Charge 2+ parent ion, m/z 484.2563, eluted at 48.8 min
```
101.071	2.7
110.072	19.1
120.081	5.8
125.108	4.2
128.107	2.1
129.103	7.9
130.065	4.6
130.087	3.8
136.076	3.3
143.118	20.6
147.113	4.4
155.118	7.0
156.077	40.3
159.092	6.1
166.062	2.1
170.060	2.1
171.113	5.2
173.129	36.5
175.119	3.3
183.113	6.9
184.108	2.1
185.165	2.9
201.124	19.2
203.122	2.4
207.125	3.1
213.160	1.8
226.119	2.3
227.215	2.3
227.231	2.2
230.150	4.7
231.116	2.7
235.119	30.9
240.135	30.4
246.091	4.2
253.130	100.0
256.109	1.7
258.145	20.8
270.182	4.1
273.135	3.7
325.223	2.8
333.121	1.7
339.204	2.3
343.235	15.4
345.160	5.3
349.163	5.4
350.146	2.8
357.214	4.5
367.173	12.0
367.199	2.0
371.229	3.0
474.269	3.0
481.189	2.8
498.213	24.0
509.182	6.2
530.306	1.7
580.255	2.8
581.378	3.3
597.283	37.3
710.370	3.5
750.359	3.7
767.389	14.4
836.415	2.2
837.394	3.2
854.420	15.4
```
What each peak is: {"y2": 253.130, "y1": 156.077, "y5": 597.283, "a2": 173.129, "y2-H2O": 235.119, "b3-H2O": 240.135, "y4": 498.213, "b3": 258.145, "int. GI-CO": 143.118, "b2": 201.124, "immonium H": 110.072, "y8": 854.420, "a4": 343.235, "y7": 767.389, "y3": 367.173, "b2-H2O": 183.113, "y3-H2O": 349.163, "int. VMN": 345.160, "int. GI": 171.113, "a3": 230.150, "int. SGIV": 357.214, "int. MN": 246.091, "int. GIV": 270.182, "y7-NH3": 750.359, "y6": 710.370, "y8-NH3": 837.394, "b4": 371.229, "int. IV-CO": 185.165, "y3-NH3": 350.146, "y5-NH3": 580.255, "y4-NH3": 481.189, "int. VM": 231.116, "int. VM-CO": 203.122, "y8-H2O": 836.415, "int. IV": 213.160}
Suggested sequence: LSGIVMNPH
Match confidence: 99%
Modified residues: none | Formula: C42H70N12O12S | Error: +2.4 ppm | Intensity explained: 84% | Bond coverage: 8 of 8 | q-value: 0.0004

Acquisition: Species: Danio rerio. The proteins underwent trypsin digestion. Spectra were acquired by HCD fragmentation.